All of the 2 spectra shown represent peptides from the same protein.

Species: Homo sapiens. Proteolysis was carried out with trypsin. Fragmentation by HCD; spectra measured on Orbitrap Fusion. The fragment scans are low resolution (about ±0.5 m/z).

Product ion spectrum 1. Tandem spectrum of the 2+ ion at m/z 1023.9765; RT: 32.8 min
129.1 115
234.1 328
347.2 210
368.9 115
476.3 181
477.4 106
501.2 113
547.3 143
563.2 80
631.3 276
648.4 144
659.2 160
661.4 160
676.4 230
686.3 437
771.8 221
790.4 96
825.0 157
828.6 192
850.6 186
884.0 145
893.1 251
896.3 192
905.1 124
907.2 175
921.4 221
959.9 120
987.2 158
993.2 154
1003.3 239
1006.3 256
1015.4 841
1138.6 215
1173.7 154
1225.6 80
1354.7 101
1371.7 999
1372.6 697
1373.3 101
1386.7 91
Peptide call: FDENGLPTHDMEGKELSK
Estimated confidence: near certain, 99%
Not ruled out: none in contention
Annotation:
129.1 115 y1-H2O
234.1 328 y2
347.2 210 y3
368.9 115 ?
476.3 181 y4
477.4 106 ?
501.2 113 ?
547.3 143 ?
563.2 80 b5
631.3 276 ?
648.4 144 a6
659.2 160 b6-NH3
661.4 160 y6
676.4 230 b6
686.3 437 y12 2+
771.8 221 ?
790.4 96 y7
825.0 157 ?
828.6 192 y15 2+
850.6 186 ?
884.0 145 y16-H2O 2+
893.1 251 y16 2+
896.3 192 ?
905.1 124 ?
907.2 175 ?
921.4 221 y8
959.9 120 ?
987.2 158 ?
993.2 154 ?
1003.3 239 ?
1006.3 256 ?
1015.4 841 p-H2O 2+
1138.6 215 ?
1173.7 154 y10
1225.6 80 ?
1354.7 101 y12-NH3
1371.7 999 y12
1372.6 697 y12 13C
1373.3 101 ?
1386.7 91 b12

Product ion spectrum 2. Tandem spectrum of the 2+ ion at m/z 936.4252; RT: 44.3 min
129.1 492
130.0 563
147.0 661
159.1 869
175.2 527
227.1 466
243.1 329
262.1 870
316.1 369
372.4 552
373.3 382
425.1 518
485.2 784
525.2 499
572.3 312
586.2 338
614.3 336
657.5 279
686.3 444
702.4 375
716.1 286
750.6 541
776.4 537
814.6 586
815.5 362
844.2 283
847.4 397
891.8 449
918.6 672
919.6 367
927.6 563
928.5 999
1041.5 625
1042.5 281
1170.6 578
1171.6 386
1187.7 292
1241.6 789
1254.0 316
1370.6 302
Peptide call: WGEEEAELNKNFYDK
Estimated confidence: near certain, 99%
Not ruled out: none in contention
Annotation:
129.1 492 y1-H2O
130.0 563 ?
147.0 661 y1
159.1 869 ?
175.2 527 ?
227.1 466 ?
243.1 329 ?
262.1 870 y2
316.1 369 ?
372.4 552 ?
373.3 382 ?
425.1 518 y3
485.2 784 ?
525.2 499 ?
572.3 312 y4
586.2 338 y9 2+
614.3 336 ?
657.5 279 ?
686.3 444 y5
702.4 375 b6
716.1 286 ?
750.6 541 y12 2+
776.4 537 ?
814.6 586 y6
815.5 362 y6 13C
844.2 283 ?
847.4 397 ?
891.8 449 ?
918.6 672 ?
919.6 367 ?
927.6 563 p-H2O 2+
928.5 999 y7
1041.5 625 y8
1042.5 281 y8 13C
1170.6 578 y9
1171.6 386 y9 13C
1187.7 292 ?
1241.6 789 y10
1254.0 316 ?
1370.6 302 y11

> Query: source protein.
Cysteine--tRNA ligase, cytoplasmic (CARS1, P49589).

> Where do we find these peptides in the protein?
WGEEEAELNKNFYDK (483-497), FDENGLPTHDMEGKELSK (701-718).

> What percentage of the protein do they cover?
4% of the protein: 33 of 748 residues.